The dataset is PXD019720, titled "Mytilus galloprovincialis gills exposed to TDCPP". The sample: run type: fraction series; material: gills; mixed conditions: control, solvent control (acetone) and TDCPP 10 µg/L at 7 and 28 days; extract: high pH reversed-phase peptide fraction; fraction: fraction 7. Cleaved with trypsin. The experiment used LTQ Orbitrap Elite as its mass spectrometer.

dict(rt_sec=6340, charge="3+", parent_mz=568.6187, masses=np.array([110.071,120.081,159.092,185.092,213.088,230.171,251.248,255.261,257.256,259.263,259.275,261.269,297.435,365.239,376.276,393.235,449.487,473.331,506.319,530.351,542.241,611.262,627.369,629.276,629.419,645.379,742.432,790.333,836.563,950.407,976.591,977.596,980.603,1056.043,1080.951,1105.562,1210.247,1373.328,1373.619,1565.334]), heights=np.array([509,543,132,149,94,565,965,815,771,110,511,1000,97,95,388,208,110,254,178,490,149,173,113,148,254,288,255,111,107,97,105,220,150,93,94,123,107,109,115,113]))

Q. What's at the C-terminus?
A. Lysine, K.

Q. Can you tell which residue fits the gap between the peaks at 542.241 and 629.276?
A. The residue matching the gap of 87.035 is serine (S), residue mass 87.032.

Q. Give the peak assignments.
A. 110.07 Imm-H; 120.08 Imm-F; 159.09 Imm-W; 230.17 whole tag; 376.28 y(1); 473.33 y(2); 530.35 y(3); 542.24 b(5); 611.26 b(6)-H2O; 627.37 y(4)-H2O; 629.28 b(6); 645.38 y(4); 742.43 y(5)

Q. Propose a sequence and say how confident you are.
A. TATHMSWFPDGPK[+229.1629]
Estimated confidence: firm
Other contenders: none in contention

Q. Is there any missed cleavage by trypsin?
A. It has none.

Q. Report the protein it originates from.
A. Dynein intermediate chain 2, axonemal (MGAL_10B003073, A0A8B6HJV7), residues 163 to 175.

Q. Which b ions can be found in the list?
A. b5 and b6.

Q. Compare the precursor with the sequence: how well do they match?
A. Theoretical m/z = 568.6186, thus error = +0.1 ppm.